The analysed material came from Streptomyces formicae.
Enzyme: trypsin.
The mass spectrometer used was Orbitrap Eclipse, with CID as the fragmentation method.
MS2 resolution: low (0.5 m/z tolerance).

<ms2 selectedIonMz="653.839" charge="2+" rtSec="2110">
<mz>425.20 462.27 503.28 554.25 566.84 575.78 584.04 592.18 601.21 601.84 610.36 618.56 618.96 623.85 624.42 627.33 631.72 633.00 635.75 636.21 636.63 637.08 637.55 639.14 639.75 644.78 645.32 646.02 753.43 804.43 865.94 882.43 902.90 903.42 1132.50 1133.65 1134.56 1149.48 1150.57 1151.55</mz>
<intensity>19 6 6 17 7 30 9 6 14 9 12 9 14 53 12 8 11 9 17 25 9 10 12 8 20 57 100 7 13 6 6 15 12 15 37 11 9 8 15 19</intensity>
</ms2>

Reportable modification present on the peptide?
Reportable modification: yes; a TMTpro tag on the N-terminus.

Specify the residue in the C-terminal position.
R, that is, arginine.

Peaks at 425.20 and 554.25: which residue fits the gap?
They sit 129.05 apart, and that matches glutamate (E) (residue mass 129.04).

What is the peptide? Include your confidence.
(+304.21)-RYEESYR (highly likely)

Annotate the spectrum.
425.20 is y3, 554.25 is y4, 624.42 is b2, 753.43 is b3, 882.43 is b4, 1132.50 is b6, 566.84 is b6²⁺, 644.78 is parent-H2O²⁺, 1133.65 is b6 M+1